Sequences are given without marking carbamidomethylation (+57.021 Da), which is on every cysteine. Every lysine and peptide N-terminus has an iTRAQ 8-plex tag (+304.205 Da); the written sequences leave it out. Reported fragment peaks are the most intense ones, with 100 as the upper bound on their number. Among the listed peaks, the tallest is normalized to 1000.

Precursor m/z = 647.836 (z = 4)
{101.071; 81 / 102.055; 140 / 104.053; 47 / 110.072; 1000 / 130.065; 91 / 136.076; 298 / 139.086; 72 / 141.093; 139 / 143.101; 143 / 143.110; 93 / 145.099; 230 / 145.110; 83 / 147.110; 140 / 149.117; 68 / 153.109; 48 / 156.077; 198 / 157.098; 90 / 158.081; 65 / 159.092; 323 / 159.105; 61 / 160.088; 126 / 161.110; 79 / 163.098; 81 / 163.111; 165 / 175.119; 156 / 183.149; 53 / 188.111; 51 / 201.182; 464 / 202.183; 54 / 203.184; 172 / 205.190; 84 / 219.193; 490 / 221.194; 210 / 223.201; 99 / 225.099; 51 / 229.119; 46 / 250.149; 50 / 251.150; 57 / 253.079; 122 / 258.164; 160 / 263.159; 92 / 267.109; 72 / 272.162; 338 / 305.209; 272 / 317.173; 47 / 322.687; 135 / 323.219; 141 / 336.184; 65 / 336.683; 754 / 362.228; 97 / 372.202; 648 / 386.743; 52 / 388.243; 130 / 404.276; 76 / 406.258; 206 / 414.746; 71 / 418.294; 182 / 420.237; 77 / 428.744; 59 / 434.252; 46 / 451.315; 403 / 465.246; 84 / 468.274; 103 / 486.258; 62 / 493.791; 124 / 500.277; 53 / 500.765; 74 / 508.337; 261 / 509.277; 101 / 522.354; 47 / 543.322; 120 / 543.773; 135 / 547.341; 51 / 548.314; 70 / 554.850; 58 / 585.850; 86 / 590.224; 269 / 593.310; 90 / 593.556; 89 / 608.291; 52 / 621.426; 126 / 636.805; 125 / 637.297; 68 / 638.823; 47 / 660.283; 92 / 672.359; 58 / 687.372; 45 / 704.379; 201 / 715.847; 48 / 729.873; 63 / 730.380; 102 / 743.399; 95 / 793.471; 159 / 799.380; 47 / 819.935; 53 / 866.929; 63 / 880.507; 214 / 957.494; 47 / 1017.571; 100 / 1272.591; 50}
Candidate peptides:
1. THEAIDDEGWLHSGDIGK (confidence 99%)
Molecular formula: C99[13C]14H174N30[15N]2O37 | Monoisotopic mass: 2587.3128 Da | Bonds covered: 15 of 17 | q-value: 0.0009 | Source protein: long-chain-fatty-acid--CoA ligase (C7M84_024508, A0A3R7MP81) | Protein positions: 629-646 | Residues whose order the peaks leave open: W10-L11, G14-D15
Matched peaks: 102.055 is imm. E, 110.072 is imm. H, 159.092 is imm. W, 225.099 is int HS, 229.119 is int ID, 251.150 is int LH, 263.159 is b2-H2O++, 267.109 is int HE, 272.162 is b2++, 336.683 is b3++, 372.202 is b4++, 406.258 is b1, 428.744 is b5++, 451.315 is y1, 486.258 is b6++, 500.277 is y7-H2O++, 500.765 is y7-NH3++, 508.337 is y2, 509.277 is y7++, 543.322 is b2, 543.773 is b7++, 608.291 is b8++, 621.426 is y3, 636.805 is b9++, 672.359 is b3, 687.372 is y10++, 743.399 is b4, 793.471 is y5, 866.929 is y13++, 880.507 is y6, 1017.571 is y7, 1272.591 is b9

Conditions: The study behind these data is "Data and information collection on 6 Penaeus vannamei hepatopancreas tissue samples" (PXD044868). Sample: Penaeus vannamei. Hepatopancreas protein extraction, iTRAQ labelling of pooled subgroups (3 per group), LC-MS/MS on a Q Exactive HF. Sample conditions: material: hepatopancreas; treatment: white spot syndrome virus infection; time: 12 h post infection. The digestion used trypsin. Instrument of acquisition: Q Exactive HF.